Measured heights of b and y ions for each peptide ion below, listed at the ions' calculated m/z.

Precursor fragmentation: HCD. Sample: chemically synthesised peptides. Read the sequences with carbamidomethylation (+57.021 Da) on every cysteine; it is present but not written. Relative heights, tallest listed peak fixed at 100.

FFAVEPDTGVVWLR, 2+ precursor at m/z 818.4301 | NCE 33
<peaks>
x = 1042.568; rel_int = 100; assignment = y9
x = 295.144; rel_int = 46; assignment = b2
x = 366.181; rel_int = 46; assignment = b3
x = 1171.611; rel_int = 37; assignment = y10
x = 830.488; rel_int = 23; assignment = y7
x = 1270.679; rel_int = 15; assignment = y11
x = 1341.716; rel_int = 15; assignment = y12
x = 474.282; rel_int = 7; assignment = y3
x = 521.788; rel_int = 6; assignment = y9^2
x = 573.351; rel_int = 6; assignment = y4
x = 729.441; rel_int = 5; assignment = y6
x = 175.119; rel_int = 4; assignment = y1
x = 465.250; rel_int = 4; assignment = b4
x = 945.515; rel_int = 4; assignment = y8
x = 288.203; rel_int = 2; assignment = y2
x = 594.292; rel_int = 2; assignment = b5
x = 672.419; rel_int = 1; assignment = y5
</peaks>

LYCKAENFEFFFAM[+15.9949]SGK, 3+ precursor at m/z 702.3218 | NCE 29
<peaks>
x = 656.307; rel_int = 100; assignment = y6
x = 803.376; rel_int = 72; assignment = y7
x = 950.444; rel_int = 68; assignment = y8
x = 509.239; rel_int = 56; assignment = y5
x = 879.403; rel_int = 33; assignment = b7
x = 277.155; rel_int = 23; assignment = b2
x = 438.202; rel_int = 23; assignment = y4
x = 291.166; rel_int = 21; assignment = y3
x = 1155.514; rel_int = 19; assignment = b9
x = 1026.471; rel_int = 17; assignment = b8
x = 1079.487; rel_int = 17; assignment = y9
x = 914.905; rel_int = 16; assignment = y15^2
x = 437.185; rel_int = 12; assignment = b3
x = 578.261; rel_int = 12; assignment = b9^2
x = 765.360; rel_int = 12; assignment = b6
x = 402.191; rel_int = 9; assignment = y7^2
x = 513.739; rel_int = 8; assignment = b8^2
x = 1302.582; rel_int = 8; assignment = b10
x = 996.437; rel_int = 7; assignment = y16^2
x = 204.134; rel_int = 6; assignment = y2
x = 440.205; rel_int = 6; assignment = b7^2
x = 565.280; rel_int = 6; assignment = b4
x = 636.317; rel_int = 6; assignment = b5
x = 147.113; rel_int = 5; assignment = y1
x = 328.657; rel_int = 5; assignment = y6^2
x = 475.726; rel_int = 5; assignment = y8^2
x = 651.795; rel_int = 5; assignment = b10^2
x = 834.890; rel_int = 5; assignment = y14^2
x = 1226.555; rel_int = 4; assignment = y10
x = 834.382; rel_int = 3; assignment = b13^2
x = 1540.678; rel_int = 3; assignment = y13
x = 1340.598; rel_int = 2; assignment = y11
x = 725.329; rel_int = 1; assignment = b11^2
x = 1449.651; rel_int = 1; assignment = b11
</peaks>

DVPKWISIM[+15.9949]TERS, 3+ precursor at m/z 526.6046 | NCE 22
<peaks>
x = 682.356; rel_int = 100; assignment = y11^2
x = 639.277; rel_int = 18; assignment = y5
x = 215.103; rel_int = 17; assignment = b2
x = 492.241; rel_int = 12; assignment = y4
x = 376.684; rel_int = 6; assignment = y6^2
x = 320.142; rel_int = 5; assignment = y5^2
x = 420.200; rel_int = 4; assignment = y7^2
x = 826.446; rel_int = 4; assignment = b7
x = 839.393; rel_int = 4; assignment = y7
x = 633.829; rel_int = 3; assignment = y10^2
x = 752.361; rel_int = 3; assignment = y6
x = 391.194; rel_int = 2; assignment = y3
x = 739.414; rel_int = 2; assignment = b6
x = 939.530; rel_int = 2; assignment = b8
x = 1138.556; rel_int = 2; assignment = y9
x = 413.727; rel_int = 1; assignment = b7^2
x = 626.330; rel_int = 1; assignment = b5
</peaks>

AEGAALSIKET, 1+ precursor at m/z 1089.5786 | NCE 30
<peaks>
x = 377.203; rel_int = 100; assignment = y3
x = 970.520; rel_int = 100; assignment = b10
x = 400.183; rel_int = 65; assignment = b5
x = 513.267; rel_int = 52; assignment = b6
x = 577.319; rel_int = 52; assignment = y5
x = 600.299; rel_int = 49; assignment = b7
x = 329.146; rel_int = 47; assignment = b4
x = 490.287; rel_int = 31; assignment = y4
x = 761.440; rel_int = 18; assignment = y7
x = 258.108; rel_int = 17; assignment = b3
x = 690.403; rel_int = 16; assignment = y6
x = 889.499; rel_int = 16; assignment = y9
x = 201.087; rel_int = 13; assignment = b2
</peaks>

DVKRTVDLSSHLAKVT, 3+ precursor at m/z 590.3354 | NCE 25
<peaks>
x = 120.066; rel_int = 100; assignment = y1
x = 775.936; rel_int = 82; assignment = b14^2
x = 825.470; rel_int = 59; assignment = b15^2
x = 478.282; rel_int = 53; assignment = y9^2
x = 619.828; rel_int = 53; assignment = b11^2
x = 711.889; rel_int = 53; assignment = b13^2
x = 676.370; rel_int = 41; assignment = b12^2
x = 814.442; rel_int = 35; assignment = b7
x = 219.134; rel_int = 24; assignment = y2
x = 407.725; rel_int = 18; assignment = b7^2
x = 418.266; rel_int = 18; assignment = y4
x = 334.708; rel_int = 12; assignment = y6^2
x = 347.229; rel_int = 12; assignment = y3
x = 464.267; rel_int = 12; assignment = b8^2
x = 531.350; rel_int = 12; assignment = y5
x = 585.330; rel_int = 12; assignment = y11^2
x = 110.071; rel_int = 6; assignment = immonium H
x = 215.103; rel_int = 6; assignment = b2
x = 507.783; rel_int = 6; assignment = b9^2
</peaks>

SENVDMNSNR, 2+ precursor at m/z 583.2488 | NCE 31
<peaks>
x = 736.304; rel_int = 100; assignment = y6
x = 949.416; rel_int = 43; assignment = y8
x = 217.082; rel_int = 34; assignment = b2
x = 621.277; rel_int = 32; assignment = y5
x = 331.125; rel_int = 29; assignment = b3
x = 835.373; rel_int = 26; assignment = y7
x = 490.237; rel_int = 17; assignment = y4
x = 376.194; rel_int = 7; assignment = y3
x = 430.193; rel_int = 6; assignment = b4
x = 175.119; rel_int = 4; assignment = y1
x = 289.162; rel_int = 3; assignment = y2
x = 545.220; rel_int = 3; assignment = b5
x = 475.211; rel_int = 2; assignment = y8^2
</peaks>

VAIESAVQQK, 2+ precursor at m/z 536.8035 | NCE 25
<peaks>
x = 451.751; rel_int = 100; assignment = y8^2
x = 171.113; rel_int = 91; assignment = b2
x = 660.367; rel_int = 81; assignment = y6
x = 789.410; rel_int = 79; assignment = y7
x = 902.494; rel_int = 50; assignment = y8
x = 284.197; rel_int = 39; assignment = b3
x = 502.298; rel_int = 23; assignment = y4
x = 413.239; rel_int = 22; assignment = b4
x = 573.336; rel_int = 21; assignment = y5
x = 403.230; rel_int = 20; assignment = y3
x = 973.531; rel_int = 16; assignment = y9
x = 275.171; rel_int = 11; assignment = y2
x = 147.113; rel_int = 8; assignment = y1
x = 487.269; rel_int = 8; assignment = y9^2
x = 571.309; rel_int = 8; assignment = b6
x = 500.271; rel_int = 5; assignment = b5
x = 670.377; rel_int = 4; assignment = b7
x = 395.209; rel_int = 3; assignment = y7^2
x = 926.494; rel_int = 2; assignment = b9
x = 798.436; rel_int = 1; assignment = b8
</peaks>

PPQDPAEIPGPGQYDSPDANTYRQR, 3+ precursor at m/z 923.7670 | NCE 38
<peaks>
x = 438.198; rel_int = 100; assignment = b4
x = 604.294; rel_int = 52; assignment = y10^2
x = 454.738; rel_int = 50; assignment = y7^2
x = 961.443; rel_int = 50; assignment = y17^2
x = 735.331; rel_int = 34; assignment = b7
x = 908.470; rel_int = 34; assignment = y7
x = 1166.551; rel_int = 31; assignment = y21^2
x = 175.119; rel_int = 26; assignment = y1
x = 1207.581; rel_int = 25; assignment = y10
x = 323.171; rel_int = 22; assignment = b3
x = 848.415; rel_int = 18; assignment = b8
x = 303.178; rel_int = 12; assignment = y2
x = 606.288; rel_int = 12; assignment = b6
x = 1017.985; rel_int = 11; assignment = y18^2
x = 884.406; rel_int = 10; assignment = y15^2
x = 912.917; rel_int = 9; assignment = y16^2
x = 195.113; rel_int = 8; assignment = b2
x = 560.778; rel_int = 8; assignment = y9^2
x = 723.390; rel_int = 6; assignment = y5
x = 1120.549; rel_int = 5; assignment = y9
x = 535.251; rel_int = 4; assignment = b5
x = 622.342; rel_int = 4; assignment = y4
x = 743.339; rel_int = 4; assignment = y12^2
x = 835.880; rel_int = 4; assignment = y14^2
x = 1023.497; rel_int = 4; assignment = y8
x = 459.279; rel_int = 3; assignment = y3
x = 512.252; rel_int = 3; assignment = y8^2
x = 837.433; rel_int = 3; assignment = y6
x = 1002.489; rel_int = 2; assignment = b10
x = 1118.025; rel_int = 2; assignment = y20^2
x = 1322.608; rel_int = 2; assignment = y11
x = 1767.804; rel_int = 2; assignment = y15
</peaks>

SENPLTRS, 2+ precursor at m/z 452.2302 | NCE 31
<peaks>
x = 573.336; rel_int = 100; assignment = y5
x = 687.378; rel_int = 49; assignment = y6
x = 217.082; rel_int = 44; assignment = b2
x = 287.171; rel_int = 19; assignment = y5^2
x = 363.199; rel_int = 14; assignment = y3
x = 476.283; rel_int = 14; assignment = y4
x = 262.151; rel_int = 5; assignment = y2
x = 331.125; rel_int = 5; assignment = b3
x = 344.193; rel_int = 3; assignment = y6^2
x = 798.410; rel_int = 3; assignment = b7
</peaks>

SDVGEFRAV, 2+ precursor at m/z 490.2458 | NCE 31
<peaks>
x = 678.357; rel_int = 100; assignment = y6
x = 777.425; rel_int = 25; assignment = y7
x = 492.293; rel_int = 24; assignment = y4
x = 203.066; rel_int = 22; assignment = b2
x = 621.336; rel_int = 14; assignment = y5
x = 345.224; rel_int = 4; assignment = y3
x = 189.123; rel_int = 3; assignment = y2
x = 302.135; rel_int = 3; assignment = b3
x = 359.156; rel_int = 3; assignment = b4
x = 389.216; rel_int = 3; assignment = y7^2
x = 118.086; rel_int = 2; assignment = y1
x = 791.368; rel_int = 2; assignment = b7
x = 892.452; rel_int = 2; assignment = y8
</peaks>

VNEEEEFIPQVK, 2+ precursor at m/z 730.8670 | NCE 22
<peaks>
x = 471.293; rel_int = 100; assignment = y4
x = 990.441; rel_int = 21; assignment = b8
x = 989.530; rel_int = 15; assignment = y8
x = 214.119; rel_int = 14; assignment = b2
x = 584.377; rel_int = 12; assignment = y5
x = 860.488; rel_int = 12; assignment = y7
x = 1247.615; rel_int = 12; assignment = y10
x = 1118.573; rel_int = 11; assignment = y9
x = 877.357; rel_int = 10; assignment = b7
x = 343.161; rel_int = 9; assignment = b3
x = 472.204; rel_int = 8; assignment = b4
x = 731.445; rel_int = 8; assignment = y6
x = 730.289; rel_int = 6; assignment = b6
x = 147.113; rel_int = 5; assignment = y1
x = 601.246; rel_int = 5; assignment = b5
x = 681.333; rel_int = 5; assignment = y11^2
x = 246.181; rel_int = 3; assignment = y2
x = 624.311; rel_int = 3; assignment = y10^2
x = 374.240; rel_int = 2; assignment = y3
x = 1314.621; rel_int = 2; assignment = b11
x = 1361.658; rel_int = 1; assignment = y11
</peaks>

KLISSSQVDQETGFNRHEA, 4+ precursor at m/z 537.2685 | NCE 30
<peaks>
x = 652.287; rel_int = 100; assignment = y11^2
x = 701.821; rel_int = 48; assignment = y12^2
x = 744.425; rel_int = 39; assignment = b7
x = 594.773; rel_int = 24; assignment = y10^2
x = 530.744; rel_int = 21; assignment = y9^2
x = 466.223; rel_int = 18; assignment = y8^2
x = 355.270; rel_int = 17; assignment = b3
x = 616.366; rel_int = 17; assignment = b6
x = 529.334; rel_int = 14; assignment = b5
x = 931.438; rel_int = 11; assignment = y8
x = 830.390; rel_int = 10; assignment = y7
x = 415.699; rel_int = 7; assignment = y7^2
x = 442.302; rel_int = 7; assignment = b4
x = 242.186; rel_int = 5; assignment = b2
x = 626.300; rel_int = 5; assignment = y5
x = 765.850; rel_int = 5; assignment = y13^2
x = 1060.481; rel_int = 4; assignment = y9
x = 356.156; rel_int = 3; assignment = y3
x = 435.194; rel_int = 3; assignment = y11^3
x = 468.216; rel_int = 3; assignment = y12^3
x = 773.369; rel_int = 3; assignment = y6
x = 372.716; rel_int = 2; assignment = b7^2
x = 512.258; rel_int = 2; assignment = y4
x = 843.493; rel_int = 2; assignment = b8
x = 219.098; rel_int = 1; assignment = y2
x = 387.188; rel_int = 1; assignment = y6^2
x = 422.250; rel_int = 1; assignment = b8^2
x = 809.366; rel_int = 1; assignment = y14^2
</peaks>

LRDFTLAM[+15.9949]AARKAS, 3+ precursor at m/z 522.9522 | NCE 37
<peaks>
x = 633.336; rel_int = 100; assignment = b5
x = 603.357; rel_int = 76; assignment = y6
x = 746.420; rel_int = 66; assignment = b6
x = 817.457; rel_int = 40; assignment = b7
x = 532.320; rel_int = 34; assignment = y5
x = 750.393; rel_int = 30; assignment = y7
x = 821.430; rel_int = 17; assignment = y8
x = 375.700; rel_int = 12; assignment = y7^2
x = 385.219; rel_int = 12; assignment = b3
x = 106.050; rel_int = 10; assignment = y1
x = 317.171; rel_int = 9; assignment = b5^2
x = 411.219; rel_int = 9; assignment = y8^2
x = 461.283; rel_int = 8; assignment = y4
x = 302.182; rel_int = 7; assignment = y6^2
x = 695.885; rel_int = 7; assignment = b12^2
x = 177.087; rel_int = 6; assignment = y2
x = 270.192; rel_int = 6; assignment = b2
x = 305.182; rel_int = 6; assignment = y3
x = 409.232; rel_int = 5; assignment = b7^2
x = 373.713; rel_int = 3; assignment = b6^2
x = 731.403; rel_int = 3; assignment = b13^2
x = 266.664; rel_int = 2; assignment = y5^2
x = 934.514; rel_int = 2; assignment = y9
x = 964.492; rel_int = 2; assignment = b8
x = 467.761; rel_int = 1; assignment = y9^2
x = 482.750; rel_int = 1; assignment = b8^2
x = 631.837; rel_int = 1; assignment = b11^2
</peaks>